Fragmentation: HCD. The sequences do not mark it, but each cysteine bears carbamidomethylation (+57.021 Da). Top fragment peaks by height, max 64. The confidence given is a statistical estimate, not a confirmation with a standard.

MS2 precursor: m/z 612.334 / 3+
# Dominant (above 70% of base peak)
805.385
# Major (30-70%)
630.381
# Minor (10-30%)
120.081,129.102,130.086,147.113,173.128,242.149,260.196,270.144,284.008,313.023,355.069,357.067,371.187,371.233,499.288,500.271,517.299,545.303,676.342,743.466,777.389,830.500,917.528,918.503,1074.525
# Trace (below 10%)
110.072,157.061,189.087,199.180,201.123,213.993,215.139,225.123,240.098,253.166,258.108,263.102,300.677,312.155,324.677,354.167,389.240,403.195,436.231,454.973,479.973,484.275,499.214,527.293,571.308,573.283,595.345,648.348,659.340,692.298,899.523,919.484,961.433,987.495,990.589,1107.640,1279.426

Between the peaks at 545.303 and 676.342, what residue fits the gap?
The gap comes to 131.039. The residue that fits is methionine (M), residue mass 131.040.

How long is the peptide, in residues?
Peptide length = 16 residues.

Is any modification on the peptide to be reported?
The answer is yes: acetylation on the N-terminus.

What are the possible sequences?
- [Acetyl]-VKTSSMEISSILQELK	0.99

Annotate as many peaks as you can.
mz,ion
129.102,y1-H2O
130.086,y1-NH3
147.113,y1
173.128,int. IS-CO
189.087,int. TS
201.123,int. IS
240.098,int. QE-H2O
242.149,int. LQ
258.108,int. QE
260.196,y2
371.233,b3
389.240,y3
403.195,b7^2
484.275,int. ILQE
499.288,y4-H2O
500.271,y4-NH3
517.299,y4
527.293,b5-H2O
545.303,b5
630.381,y5
676.342,b6
743.466,y6
805.385,b7
830.500,y7
899.523,y8-H2O
917.528,y8
987.495,b9-H2O
1074.525,b10-H2O

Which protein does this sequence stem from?
Centrosomal protein of 170 kDa (CEP170, Q5SW79), residues 1466 to 1481 (not unique: other genes encoding it, 1).

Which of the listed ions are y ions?
y1, y2, y3, y4, y5, y6, y7 and y8.

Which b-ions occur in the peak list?
b3, b5, b6 and b7.

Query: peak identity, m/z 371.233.
At m/z 371.233 the ion is b3, which denotes the first 3 residues (VKT), charge 1+.